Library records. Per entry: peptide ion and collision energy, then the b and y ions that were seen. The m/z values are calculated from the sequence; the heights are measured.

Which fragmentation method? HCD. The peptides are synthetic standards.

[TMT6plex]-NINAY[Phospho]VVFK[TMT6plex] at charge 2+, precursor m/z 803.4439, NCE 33
344.213 809 b1+
376.276 999 y1+
457.297 729 b2+
523.344 629 y2+
571.340 549 b3+
622.413 450 y3+
642.377 290 b4+
721.481 260 y4+
885.407 270 b5+
964.511 190 y5+
984.475 290 b6+
1035.548 270 y6+
1083.544 350 b7+
1149.591 500 y7+
1230.612 200 b8+
1262.675 280 y8+

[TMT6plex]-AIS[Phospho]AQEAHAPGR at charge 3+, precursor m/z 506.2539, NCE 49
175.119 999 y1+
232.140 70 y2+
301.207 609 b1+
329.193 789 y3+
369.188 20 y7++
400.230 689 y4+
414.291 430 b2+
537.289 270 y5+
608.326 110 y6+
737.369 70 y7+

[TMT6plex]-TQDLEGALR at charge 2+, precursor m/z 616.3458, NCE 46
175.119 839 y1+
288.203 70 y2+
331.218 180 b1+
359.240 30 y3+
416.262 440 y4+
459.276 140 b2+
545.304 60 y5+
574.303 999 b3+
658.388 430 y6+
687.387 230 b4+
773.415 60 y7+
816.430 200 b5+
873.452 310 b6+
901.474 40 y8+
944.489 60 b7+

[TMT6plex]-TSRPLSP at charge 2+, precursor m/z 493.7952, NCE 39
116.071 999 y1+
203.103 919 y2+
316.187 40 y3+
331.218 280 b1+
336.206 120 b4++
392.748 320 b5++
413.239 180 y4+
418.250 160 b2+
436.264 539 b6++
574.351 140 b3+
656.373 220 y6+
671.404 40 b4+

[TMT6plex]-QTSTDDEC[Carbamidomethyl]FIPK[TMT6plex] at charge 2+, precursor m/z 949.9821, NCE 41
358.229 390 b1+
376.276 230 y1+
459.276 170 b2+
473.328 999 y2+
546.308 130 b3+
586.413 40 y3+
647.356 80 b4+
733.481 10 y4+
762.383 230 b5+
877.410 370 b6+
1006.453 200 b7+
1166.483 150 b8+
1313.552 40 b9+

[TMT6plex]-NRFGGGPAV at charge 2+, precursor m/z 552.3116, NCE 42
118.086 140 y1+
189.123 100 y2+
286.176 440 y3+
343.198 100 y4+
352.706 80 b4++
381.216 160 b5++
409.727 799 b6++
457.241 40 y6+
458.254 999 b7++
493.772 340 b8++
500.314 80 b2+
604.309 40 y7+
704.404 40 b4+
760.410 100 y8+
761.426 140 b5+
818.447 460 b6+
915.500 20 b7+
986.537 40 b8+